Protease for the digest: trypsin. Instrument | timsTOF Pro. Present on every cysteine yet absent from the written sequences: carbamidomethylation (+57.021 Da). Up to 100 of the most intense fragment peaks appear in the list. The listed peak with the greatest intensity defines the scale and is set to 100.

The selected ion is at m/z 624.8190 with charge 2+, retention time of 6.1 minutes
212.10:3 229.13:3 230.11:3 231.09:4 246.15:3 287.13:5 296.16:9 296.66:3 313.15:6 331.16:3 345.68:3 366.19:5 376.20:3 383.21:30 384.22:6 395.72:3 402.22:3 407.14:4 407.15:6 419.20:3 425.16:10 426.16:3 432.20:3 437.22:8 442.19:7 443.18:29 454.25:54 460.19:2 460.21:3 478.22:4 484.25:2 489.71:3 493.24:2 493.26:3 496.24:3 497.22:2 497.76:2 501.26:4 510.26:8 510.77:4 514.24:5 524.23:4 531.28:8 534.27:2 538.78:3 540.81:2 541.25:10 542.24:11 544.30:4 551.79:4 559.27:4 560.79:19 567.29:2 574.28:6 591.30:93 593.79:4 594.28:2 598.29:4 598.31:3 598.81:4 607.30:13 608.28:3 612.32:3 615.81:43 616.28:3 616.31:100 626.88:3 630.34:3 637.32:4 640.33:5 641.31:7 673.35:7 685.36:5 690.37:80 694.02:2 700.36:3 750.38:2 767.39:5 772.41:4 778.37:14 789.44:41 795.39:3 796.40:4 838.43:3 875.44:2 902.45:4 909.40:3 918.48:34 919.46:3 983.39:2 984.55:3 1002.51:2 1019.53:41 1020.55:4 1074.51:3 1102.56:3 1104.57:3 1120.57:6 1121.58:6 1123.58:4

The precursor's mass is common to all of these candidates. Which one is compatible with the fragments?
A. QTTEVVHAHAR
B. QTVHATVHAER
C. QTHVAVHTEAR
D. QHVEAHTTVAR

A, QTTEVVHAHAR. Count the b and y ions that match: 17 for A, 5 for B, 6 for C and 3 for D.

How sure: very strong, 99%
Peak labels: 246.15 y2, 383.21 y3, 454.25 y4, 591.30 y5, 296.16 y5(2+), 690.37 y6, 345.68 y6(2+), 789.44 y7, 918.48 y8, 1019.53 y9, 510.26 y9(2+), 1120.57 y10, 560.79 y10(2+), 230.11 b2, 331.16 b3, 460.21 b4, 559.27 b5, 795.39 b7, 1074.51 b10, 229.13 y2-NH3, 366.19 y3-NH3, 437.22 y4-NH3, 574.28 y5-NH3, 673.35 y6-NH3, 772.41 y7-NH3, 1002.51 y9-NH3, 501.26 y9-H2O(2+), 1102.56 y10-H2O, 551.79 y10-H2O(2+), 212.10 b2-H2O, 313.15 b3-H2O, 442.19 b4-H2O, 443.18 b4-NH3, 541.25 b5-H2O, 542.24 b5-NH3, 640.33 b6-H2O, 641.31 b6-NH3, 778.37 b7-NH3, 493.24 b9-H2O(2+), 432.20 a4, 767.39 a7, 615.81 prec-H2O(2+), 616.31 prec-NH3(2+), 1121.58 y10+i